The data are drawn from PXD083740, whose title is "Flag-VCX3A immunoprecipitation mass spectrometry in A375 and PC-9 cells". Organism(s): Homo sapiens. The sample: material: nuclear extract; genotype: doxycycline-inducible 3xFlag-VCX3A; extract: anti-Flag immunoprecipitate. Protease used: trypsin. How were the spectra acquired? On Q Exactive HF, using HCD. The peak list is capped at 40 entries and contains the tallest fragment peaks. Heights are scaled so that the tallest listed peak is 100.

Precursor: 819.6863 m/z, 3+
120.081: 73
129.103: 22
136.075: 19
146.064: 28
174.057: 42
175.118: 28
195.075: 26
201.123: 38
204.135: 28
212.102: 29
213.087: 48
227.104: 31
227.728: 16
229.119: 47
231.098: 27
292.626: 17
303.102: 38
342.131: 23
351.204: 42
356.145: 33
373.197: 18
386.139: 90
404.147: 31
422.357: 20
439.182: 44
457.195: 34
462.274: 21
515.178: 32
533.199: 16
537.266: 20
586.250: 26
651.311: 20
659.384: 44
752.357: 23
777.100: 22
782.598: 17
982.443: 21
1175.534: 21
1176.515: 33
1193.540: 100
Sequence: (ac)-METEQPEETFPNTETNGEFGK
Conf.: secure
Molecular formula: C104H153N25O42S
Precursor mass error: +1.8 ppm
Explained intensity: 67%
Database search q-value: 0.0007
Protein: Heterogeneous nuclear ribonucleoprotein K (HNRNPK, P61978)
Protein positions: 1-21
Species: Homo sapiens
Observed mass: 2456.037 Da
Residues the ladder does not order: Q5-F10, P11-N12, T13-E14, G17-E18, G20-K21
Fragment matches: {"Imm-F": 120.081, "y1-H2O": 129.103, "a1": 146.064, "b1": 174.057, "y2": 204.135, "int(PN)": 212.102, "int(ET-H2O)": 213.087, "int(PE)": 227.104, "int(ET)": 231.098, "b2": 303.102, "y3": 351.204, "int(PEE)": 356.145, "b3-H2O": 386.139, "b3": 404.147, "int(PEET)": 457.195, "b4-H2O": 515.178, "b4": 533.199, "y5": 537.266, "y6": 651.311, "y7": 752.357, "y9": 982.443, "y11-H2O": 1175.534, "y11-NH3": 1176.515, "y11": 1193.540}